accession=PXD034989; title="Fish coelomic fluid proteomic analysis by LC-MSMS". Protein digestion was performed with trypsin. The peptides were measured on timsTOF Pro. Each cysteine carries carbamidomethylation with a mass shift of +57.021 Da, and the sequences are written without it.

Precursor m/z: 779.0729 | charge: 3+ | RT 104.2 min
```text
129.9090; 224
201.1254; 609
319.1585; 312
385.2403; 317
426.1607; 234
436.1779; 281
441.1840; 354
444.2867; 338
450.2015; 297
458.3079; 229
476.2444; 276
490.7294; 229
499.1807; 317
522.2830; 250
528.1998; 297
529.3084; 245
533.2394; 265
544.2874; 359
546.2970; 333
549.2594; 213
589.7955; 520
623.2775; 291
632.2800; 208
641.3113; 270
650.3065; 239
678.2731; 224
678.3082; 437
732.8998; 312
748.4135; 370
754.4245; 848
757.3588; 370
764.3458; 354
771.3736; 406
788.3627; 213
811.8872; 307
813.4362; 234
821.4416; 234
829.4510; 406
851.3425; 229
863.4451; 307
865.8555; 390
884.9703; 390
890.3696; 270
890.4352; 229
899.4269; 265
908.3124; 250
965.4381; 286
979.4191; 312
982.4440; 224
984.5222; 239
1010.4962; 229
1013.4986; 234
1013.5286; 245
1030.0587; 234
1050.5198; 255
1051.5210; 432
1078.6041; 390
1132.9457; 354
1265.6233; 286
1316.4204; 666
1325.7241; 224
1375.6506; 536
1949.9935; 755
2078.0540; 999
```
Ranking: {"GSLQYEFATEILQTPIHLM[+15.9949]K": "90%"}
PTMs: oxidation on M19; Molecular formula: C106H167N25O32S; Theoretical neutral mass: 2334.1930 Da; Explained intensity: 22%; Bonds covered: 6 of 19
Identified fragments: y4 = 544.2874, b5 = 549.2594, b6 = 678.3082, y6 = 754.4245, y14^2 = 829.4510, y15-H2O^2 = 884.9703, y9-H2O = 1078.6041, y16 = 1949.9935, y17 = 2078.0540